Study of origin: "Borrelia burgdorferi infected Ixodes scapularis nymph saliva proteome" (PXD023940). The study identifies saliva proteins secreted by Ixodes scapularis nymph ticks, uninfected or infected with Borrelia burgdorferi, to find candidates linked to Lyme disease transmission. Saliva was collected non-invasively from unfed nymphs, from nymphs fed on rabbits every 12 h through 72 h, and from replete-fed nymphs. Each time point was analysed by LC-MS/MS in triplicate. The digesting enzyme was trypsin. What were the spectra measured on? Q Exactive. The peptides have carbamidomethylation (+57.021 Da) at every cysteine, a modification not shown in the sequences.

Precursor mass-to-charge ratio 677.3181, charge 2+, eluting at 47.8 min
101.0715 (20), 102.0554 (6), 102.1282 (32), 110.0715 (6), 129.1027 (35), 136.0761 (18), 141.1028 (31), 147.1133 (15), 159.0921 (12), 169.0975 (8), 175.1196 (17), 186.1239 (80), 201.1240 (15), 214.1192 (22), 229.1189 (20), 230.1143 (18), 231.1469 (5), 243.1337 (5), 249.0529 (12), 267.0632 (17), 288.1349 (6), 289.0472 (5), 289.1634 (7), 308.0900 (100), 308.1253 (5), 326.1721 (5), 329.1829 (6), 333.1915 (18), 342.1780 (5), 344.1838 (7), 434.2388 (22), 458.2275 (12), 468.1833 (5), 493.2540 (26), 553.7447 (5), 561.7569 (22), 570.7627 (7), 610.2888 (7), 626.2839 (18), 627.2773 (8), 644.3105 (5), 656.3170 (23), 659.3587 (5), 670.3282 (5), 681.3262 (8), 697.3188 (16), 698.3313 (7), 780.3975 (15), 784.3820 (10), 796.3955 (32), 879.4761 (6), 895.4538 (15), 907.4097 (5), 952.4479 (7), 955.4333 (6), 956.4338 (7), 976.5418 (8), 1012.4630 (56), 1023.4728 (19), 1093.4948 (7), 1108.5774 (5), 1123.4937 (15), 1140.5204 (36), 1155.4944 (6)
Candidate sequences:
1. NVQGGNQYGFNR 0.99
Monoisotopic mass: 1352.6222 Da | Error: -0.4 ppm | Backbone bonds with an ion: 8 of 11 | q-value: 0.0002 | Observed mass: 1352.622 Da
Assigned peaks: 186.1239 a2, 1012.4630 y9, 1140.5204 y10, 493.2540 y4, 656.3170 y5, 214.1192 b2, 101.0715 Q immonium, 136.0761 Y immonium, 175.1196 y1, 1123.4937 y10-NH3, 784.3820 y6, 289.1634 y2, 956.4338 y8 13C, 570.7627 y10++, 955.4333 y8, 342.1780 b3